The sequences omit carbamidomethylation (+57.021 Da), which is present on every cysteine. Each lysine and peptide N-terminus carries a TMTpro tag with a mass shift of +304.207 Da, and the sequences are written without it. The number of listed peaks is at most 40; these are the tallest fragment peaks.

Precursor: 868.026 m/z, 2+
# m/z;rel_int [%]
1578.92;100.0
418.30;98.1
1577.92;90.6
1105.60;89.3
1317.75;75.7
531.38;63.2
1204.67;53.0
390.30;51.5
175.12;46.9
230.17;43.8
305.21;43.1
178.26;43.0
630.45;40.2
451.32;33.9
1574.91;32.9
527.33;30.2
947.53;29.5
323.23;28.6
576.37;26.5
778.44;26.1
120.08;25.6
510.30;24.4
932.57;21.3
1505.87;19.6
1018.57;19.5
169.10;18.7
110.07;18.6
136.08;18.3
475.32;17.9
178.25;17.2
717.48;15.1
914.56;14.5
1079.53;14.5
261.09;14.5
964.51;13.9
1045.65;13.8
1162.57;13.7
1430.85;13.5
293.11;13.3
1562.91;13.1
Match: LLVSAGSLYPAIAR
Est. probability: 99%
Modified residues: only the fixed ones; Formula: C74[13C]7H136N18[15N]2O21; Cleavages seen: 9 of 13; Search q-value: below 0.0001
Fragment annotation: 136.08 = Y immonium; 169.10 = internal-PA; 175.12 = y1; 305.21 = tag ion; 390.30 = a1; 418.30 = b1; 510.30 = y5-NH3; 527.33 = y5; 531.38 = b2; 630.45 = b3; 717.48 = b4; 914.56 = b7-H2O; 932.57 = b7; 947.53 = y9; 1018.57 = y10; 1045.65 = b8; 1105.60 = y11; 1204.67 = y12; 1317.75 = y13

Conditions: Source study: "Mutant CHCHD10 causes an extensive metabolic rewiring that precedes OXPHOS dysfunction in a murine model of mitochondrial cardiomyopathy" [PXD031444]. Species: Mus musculus. Sample details: material: heart. Digestion was done with trypsin. How were the spectra acquired? On Orbitrap Fusion Lumos, using HCD.